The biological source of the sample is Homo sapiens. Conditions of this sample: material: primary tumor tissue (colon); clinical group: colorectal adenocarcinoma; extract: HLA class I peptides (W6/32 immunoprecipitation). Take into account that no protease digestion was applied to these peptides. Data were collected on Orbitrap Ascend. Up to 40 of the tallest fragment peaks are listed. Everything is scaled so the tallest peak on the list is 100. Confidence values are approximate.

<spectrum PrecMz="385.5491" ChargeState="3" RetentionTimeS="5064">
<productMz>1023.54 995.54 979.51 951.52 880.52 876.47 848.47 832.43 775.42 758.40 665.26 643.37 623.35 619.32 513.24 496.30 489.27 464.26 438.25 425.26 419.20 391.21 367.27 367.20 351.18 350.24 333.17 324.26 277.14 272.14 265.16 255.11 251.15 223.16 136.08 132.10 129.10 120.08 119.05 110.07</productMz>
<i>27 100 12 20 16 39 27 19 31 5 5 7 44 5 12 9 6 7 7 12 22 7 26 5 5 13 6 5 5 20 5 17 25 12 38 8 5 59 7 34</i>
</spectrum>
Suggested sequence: DRFLSRTFL 0.99
Modifications: none
Molecular formula: C53H83N15O14
Calculated mass: 1153.6244 Da
Intensity explained: 56%
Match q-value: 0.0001
Protein: EvC complex member EVC (EVC, P57679)
Residues: 185-193
Organism: Homo sapiens
Neutral mass: 1153.625 Da
Explained peaks: imm. F 120.08, y1 132.10, b2-NH3 255.11, b2 272.14, a3 391.21, b3 419.20, b5 619.32, y5 623.35, b6-NH3 758.40, b6 775.42, a7 848.47, b7 876.47, a8 995.54, b8 1023.54